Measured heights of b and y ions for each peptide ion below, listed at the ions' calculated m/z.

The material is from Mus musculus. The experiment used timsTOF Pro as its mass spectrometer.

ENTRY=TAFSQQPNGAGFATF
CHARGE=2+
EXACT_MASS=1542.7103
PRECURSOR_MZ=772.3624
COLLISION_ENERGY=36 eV
# mz, I(rel), Annotation
320.160, 74, b3
338.171, 27, y3
485.239, 48, y4
535.251, 50, b5
542.261, 19, y5
663.310, 100, b6
670.320, 51, y7
760.362, 17, b7
881.415, 36, y9
931.427, 36, b9
1002.464, 41, b10
1059.485, 46, b11

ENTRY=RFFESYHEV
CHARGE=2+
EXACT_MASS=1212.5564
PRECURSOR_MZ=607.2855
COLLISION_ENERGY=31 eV
# mz, I(rel), Annotation
384.188, 100, y3
451.245, 34, b3
547.251, 44, y4
580.288, 24, b4
634.283, 7, y5
667.320, 36, b5
830.383, 62, b6
910.394, 33, y7
967.442, 49, b7
1057.463, 7, y8

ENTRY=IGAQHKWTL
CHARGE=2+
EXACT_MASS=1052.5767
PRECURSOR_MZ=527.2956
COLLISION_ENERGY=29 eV
# mz, I(rel), Annotation
419.229, 51, y3
507.267, 29, b5
547.324, 23, y4
635.362, 39, b6
684.383, 100, y5
812.441, 31, y6
821.442, 44, b7
883.478, 18, y7
922.489, 42, b8
940.500, 51, y8